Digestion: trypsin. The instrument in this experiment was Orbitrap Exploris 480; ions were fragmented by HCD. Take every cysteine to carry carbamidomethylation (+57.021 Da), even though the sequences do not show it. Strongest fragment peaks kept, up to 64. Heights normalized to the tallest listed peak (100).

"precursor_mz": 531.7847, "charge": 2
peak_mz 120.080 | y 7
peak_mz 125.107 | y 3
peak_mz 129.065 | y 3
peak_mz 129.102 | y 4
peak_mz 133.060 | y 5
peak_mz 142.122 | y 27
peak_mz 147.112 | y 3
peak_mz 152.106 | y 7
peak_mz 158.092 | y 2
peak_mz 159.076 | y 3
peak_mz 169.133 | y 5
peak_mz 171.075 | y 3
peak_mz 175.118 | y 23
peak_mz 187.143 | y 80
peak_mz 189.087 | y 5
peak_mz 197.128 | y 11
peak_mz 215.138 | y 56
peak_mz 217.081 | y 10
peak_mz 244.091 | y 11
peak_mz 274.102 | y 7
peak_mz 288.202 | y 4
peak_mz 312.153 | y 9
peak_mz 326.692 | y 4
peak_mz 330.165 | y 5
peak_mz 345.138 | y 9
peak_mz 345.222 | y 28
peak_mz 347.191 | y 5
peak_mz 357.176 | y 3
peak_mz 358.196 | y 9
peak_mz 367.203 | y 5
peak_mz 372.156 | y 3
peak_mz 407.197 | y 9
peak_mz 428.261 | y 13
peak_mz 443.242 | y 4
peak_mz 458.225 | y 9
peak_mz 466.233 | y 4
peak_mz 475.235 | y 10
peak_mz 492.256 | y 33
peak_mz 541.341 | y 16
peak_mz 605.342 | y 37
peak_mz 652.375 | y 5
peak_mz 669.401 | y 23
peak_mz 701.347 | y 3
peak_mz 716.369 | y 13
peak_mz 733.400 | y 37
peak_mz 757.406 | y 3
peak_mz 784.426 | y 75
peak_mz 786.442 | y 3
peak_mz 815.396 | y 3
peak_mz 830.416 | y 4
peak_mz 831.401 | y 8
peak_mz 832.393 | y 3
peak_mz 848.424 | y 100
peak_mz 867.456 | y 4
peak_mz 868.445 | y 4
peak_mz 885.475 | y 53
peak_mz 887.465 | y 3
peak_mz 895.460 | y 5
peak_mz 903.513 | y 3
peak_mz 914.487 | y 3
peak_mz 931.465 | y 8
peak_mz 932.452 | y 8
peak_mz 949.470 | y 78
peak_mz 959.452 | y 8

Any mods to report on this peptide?
Yes, the peptide is modified: oxidation on M6.

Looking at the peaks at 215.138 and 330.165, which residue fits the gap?
The spacing comes out at 115.027. That corresponds to aspartate (D), residue mass 115.027.

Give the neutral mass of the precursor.
Neutral mass: 1061.555 Da; formula: (m/z − 1.00728) × 2.

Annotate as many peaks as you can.
158.092 y(1)-NH3 | 175.118 y(1) | 187.143 a(2) | 189.087 int. TD-CO | 197.128 b(2)-H2O | 215.138 b(2) | 217.081 int. TD | 244.091 int. DQ | 288.202 y(2) | 312.153 b(3)-H2O | 330.165 b(3) | 345.138 int. TDQ | 345.222 y(3) | 357.176 int. DQL | 367.203 y(6)^2 | 428.261 y(4)-CH4SO | 443.242 y(8)-CH4SO^2 | 458.225 b(4) | 466.233 y(8)-H2O^2 | 475.235 y(8)^2 | 492.256 y(4) | 541.341 y(5)-CH4SO | 605.342 y(5) | 669.401 y(6)-CH4SO | 716.369 y(6)-NH3 | 733.400 y(6) | 784.426 y(7)-CH4SO | 830.416 y(7)-H2O | 831.401 y(7)-NH3 | 848.424 y(7) | 885.475 y(8)-CH4SO | 931.465 y(8)-H2O | 932.452 y(8)-NH3 | 949.470 y(8)

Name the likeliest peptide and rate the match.
#1 ITDQLM(ox)GLR (prob. 0.99)